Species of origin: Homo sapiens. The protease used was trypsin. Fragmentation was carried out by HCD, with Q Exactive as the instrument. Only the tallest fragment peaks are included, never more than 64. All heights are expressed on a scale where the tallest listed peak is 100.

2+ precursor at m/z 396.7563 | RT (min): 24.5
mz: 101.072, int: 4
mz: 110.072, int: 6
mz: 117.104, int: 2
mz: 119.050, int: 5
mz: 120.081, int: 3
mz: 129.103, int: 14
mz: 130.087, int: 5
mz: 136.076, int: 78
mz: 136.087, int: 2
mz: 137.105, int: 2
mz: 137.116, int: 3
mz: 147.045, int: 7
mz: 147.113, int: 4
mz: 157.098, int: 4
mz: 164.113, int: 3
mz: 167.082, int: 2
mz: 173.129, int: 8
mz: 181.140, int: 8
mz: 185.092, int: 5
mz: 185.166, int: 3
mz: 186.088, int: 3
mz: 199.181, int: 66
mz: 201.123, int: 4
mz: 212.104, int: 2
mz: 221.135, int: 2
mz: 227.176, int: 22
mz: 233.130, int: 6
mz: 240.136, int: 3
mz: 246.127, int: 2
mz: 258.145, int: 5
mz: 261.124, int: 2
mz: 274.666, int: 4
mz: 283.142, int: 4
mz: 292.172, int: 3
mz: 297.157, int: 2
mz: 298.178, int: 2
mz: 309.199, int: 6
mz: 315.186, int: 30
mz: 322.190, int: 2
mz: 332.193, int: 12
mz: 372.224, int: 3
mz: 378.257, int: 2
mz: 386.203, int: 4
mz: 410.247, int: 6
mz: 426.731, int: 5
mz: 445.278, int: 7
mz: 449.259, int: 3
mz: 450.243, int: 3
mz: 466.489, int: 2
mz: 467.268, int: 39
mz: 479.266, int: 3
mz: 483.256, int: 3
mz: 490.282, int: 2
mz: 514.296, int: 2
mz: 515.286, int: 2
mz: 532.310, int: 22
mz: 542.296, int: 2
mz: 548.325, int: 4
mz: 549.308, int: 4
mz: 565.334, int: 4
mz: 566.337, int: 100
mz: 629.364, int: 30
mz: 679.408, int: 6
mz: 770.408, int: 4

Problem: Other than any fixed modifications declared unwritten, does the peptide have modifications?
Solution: Yes, report a heavy SILAC label on R8.

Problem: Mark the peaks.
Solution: VG-CO internal at 129.103 | VG internal at 157.098 | y1-NH3+ at 164.113 | y1+ at 181.140 | a2+ at 199.181 | y2-NH3+ at 221.135 | b2+ at 227.176 | VGT-H2O internal at 240.136 | VGT internal at 258.145 | y6-H2O++ at 274.666 | y3-NH3+ at 292.172 | y3+ at 309.199 | y4+ at 410.247 | y5-H2O+ at 449.259 | y5-NH3+ at 450.243 | y5+ at 467.268 | y6-H2O+ at 548.325 | y6-NH3+ at 549.308 | y6+ at 566.337

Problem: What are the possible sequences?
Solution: LIVGTAGR[+6.0201]
Certainty: 0.99

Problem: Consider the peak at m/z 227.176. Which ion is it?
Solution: For m/z 227.176, the assignment is b2+: the first 2 residues (LI), charge 1+.

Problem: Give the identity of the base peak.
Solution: Assignment for m/z 566.337: y6+, i.e. the last 6 residues (VGTAGR), charge 1+.

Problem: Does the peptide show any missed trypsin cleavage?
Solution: Missed sites: 0.